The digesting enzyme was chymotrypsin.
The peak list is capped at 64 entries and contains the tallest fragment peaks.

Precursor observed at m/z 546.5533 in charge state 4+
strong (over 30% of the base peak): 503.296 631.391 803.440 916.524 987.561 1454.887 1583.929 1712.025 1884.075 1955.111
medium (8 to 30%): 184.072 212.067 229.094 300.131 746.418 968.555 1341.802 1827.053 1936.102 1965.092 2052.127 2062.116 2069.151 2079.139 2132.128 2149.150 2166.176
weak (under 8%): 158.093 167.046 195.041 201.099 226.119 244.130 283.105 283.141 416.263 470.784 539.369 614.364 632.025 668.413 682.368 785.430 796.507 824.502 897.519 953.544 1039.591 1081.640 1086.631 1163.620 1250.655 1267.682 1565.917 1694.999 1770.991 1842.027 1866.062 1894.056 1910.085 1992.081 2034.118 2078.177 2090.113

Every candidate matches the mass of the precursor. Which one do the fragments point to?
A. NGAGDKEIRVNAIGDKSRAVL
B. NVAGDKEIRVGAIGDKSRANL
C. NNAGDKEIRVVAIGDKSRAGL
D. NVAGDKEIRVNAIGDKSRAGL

Option C.

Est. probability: 0.99
Assigned peaks: 201.099 a2; 212.067 b2-17; 229.094 b2; 244.130 int(DK); 283.105 b3-17; 300.131 b3; 416.263 y4; 503.296 y5; 614.364 y6-17; 631.391 y6; 682.368 b13-17^2; 746.418 y7; 785.430 y8-18; 803.440 y8; 916.524 y9; 987.561 y10; 1086.631 y11; 1250.655 b12-17; 1267.682 b12; 1341.802 y13; 1454.887 y14; 1565.917 y15-18; 1583.929 y15; 1694.999 y16-17; 1712.025 y16; 1827.053 y17; 1866.062 y18-18; 1884.075 y18; 1955.111 y19; 2069.151 y20